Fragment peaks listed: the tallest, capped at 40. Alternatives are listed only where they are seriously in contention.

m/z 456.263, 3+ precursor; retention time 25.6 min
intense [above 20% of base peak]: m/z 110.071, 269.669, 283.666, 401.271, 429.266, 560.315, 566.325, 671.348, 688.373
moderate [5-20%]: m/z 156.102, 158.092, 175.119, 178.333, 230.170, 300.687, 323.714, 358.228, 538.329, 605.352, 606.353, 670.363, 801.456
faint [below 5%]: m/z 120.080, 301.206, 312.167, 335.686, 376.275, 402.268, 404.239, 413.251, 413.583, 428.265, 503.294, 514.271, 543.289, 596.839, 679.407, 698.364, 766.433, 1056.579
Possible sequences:
1. (+229.16)-AGAHLQGGAK(+72.02)R, medium, 75%
Matched peaks: 110.071 (H immonium), 158.092 (y1-NH3), 175.119 (y1), 230.170 (intact tag), 283.666 (b4^2), 301.206 (b1), 358.228 (b2), 401.271 (a3), 404.239 (b6^2), 428.265 (y3-H2O), 429.266 (b3), 503.294 (y4), 538.329 (a4), 543.289 (y5-NH3), 560.315 (y5), 566.325 (b4), 596.839 (b10^2), 671.348 (y6-NH3), 679.407 (b5), 688.373 (y6), 801.456 (y7)

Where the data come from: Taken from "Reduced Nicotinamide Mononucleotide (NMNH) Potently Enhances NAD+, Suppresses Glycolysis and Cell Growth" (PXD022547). Species sampled: Homo sapiens. Conditions of this sample: material: cultured cells. Proteins were subjected to digestion with trypsin. Run on Orbitrap Fusion Lumos, fragmented with HCD.